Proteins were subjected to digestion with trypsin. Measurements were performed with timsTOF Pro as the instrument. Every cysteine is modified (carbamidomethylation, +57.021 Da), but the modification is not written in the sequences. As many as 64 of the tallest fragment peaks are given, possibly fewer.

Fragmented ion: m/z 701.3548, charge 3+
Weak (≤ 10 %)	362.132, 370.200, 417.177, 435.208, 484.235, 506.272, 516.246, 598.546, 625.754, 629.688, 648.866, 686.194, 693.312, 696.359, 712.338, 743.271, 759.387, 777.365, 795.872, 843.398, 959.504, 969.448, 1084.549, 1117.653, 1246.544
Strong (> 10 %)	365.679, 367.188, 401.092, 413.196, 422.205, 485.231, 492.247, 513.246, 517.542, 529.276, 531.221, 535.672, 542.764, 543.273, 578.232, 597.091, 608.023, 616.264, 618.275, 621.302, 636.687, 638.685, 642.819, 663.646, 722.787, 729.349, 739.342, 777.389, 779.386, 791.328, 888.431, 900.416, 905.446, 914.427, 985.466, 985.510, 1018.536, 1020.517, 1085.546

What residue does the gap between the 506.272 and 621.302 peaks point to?
Gap 115.030: aspartate (D), residue mass 115.027.

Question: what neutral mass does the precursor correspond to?
2101.043 Da, calculated as (m/z − 1.00728) × 3.

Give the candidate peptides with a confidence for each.
DRGATDINAAVLQGVDMISR
Chance of being right: 99%

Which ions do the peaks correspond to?
506.272 → y4+
621.302 → y5+
777.389 → y7+
905.446 → y8+
1018.536 → y9+
616.264 → b6+
729.349 → b7+
843.398 → b8+
422.205 → b8++
914.427 → b9+
985.466 → b10+
1084.549 → b11+
542.764 → b11++
759.387 → y7-H2O+
888.431 → y8-NH3+
985.510 → y19-NH3++
413.196 → b8-H2O++
484.235 → b10-H2O++

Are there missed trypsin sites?
The count is 1, after R2.